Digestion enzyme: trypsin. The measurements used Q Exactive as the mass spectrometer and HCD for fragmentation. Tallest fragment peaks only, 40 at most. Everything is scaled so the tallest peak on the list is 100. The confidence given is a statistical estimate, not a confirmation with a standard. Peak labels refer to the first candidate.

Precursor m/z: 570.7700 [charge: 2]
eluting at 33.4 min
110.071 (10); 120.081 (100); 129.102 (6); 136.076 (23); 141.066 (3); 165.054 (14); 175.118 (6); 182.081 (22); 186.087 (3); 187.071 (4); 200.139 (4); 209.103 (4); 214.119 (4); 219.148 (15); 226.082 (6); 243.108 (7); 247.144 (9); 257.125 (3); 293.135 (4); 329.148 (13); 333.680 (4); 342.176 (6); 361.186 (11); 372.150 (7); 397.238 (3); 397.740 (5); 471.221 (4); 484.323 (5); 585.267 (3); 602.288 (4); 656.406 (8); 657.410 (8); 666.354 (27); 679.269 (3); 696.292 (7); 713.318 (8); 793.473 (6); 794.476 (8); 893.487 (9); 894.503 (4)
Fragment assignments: 120.081 is imm F; 136.076 is imm Y; 182.081 is y1; 219.148 is internal-VF-28; 329.148 is y2; 247.144 is internal-VF; 713.318 is b6; 243.108 is internal-NQ; 372.150 is internal-NQE; 696.292 is b6-17; 342.176 is b3; 471.221 is b4; 214.119 is b2; 585.267 is b5
Candidates: {"VNQENQVFY": 0.99}
Mods: none
Precursor mass error: +0.6 ppm
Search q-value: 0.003
Specificity: one end was not made by the enzyme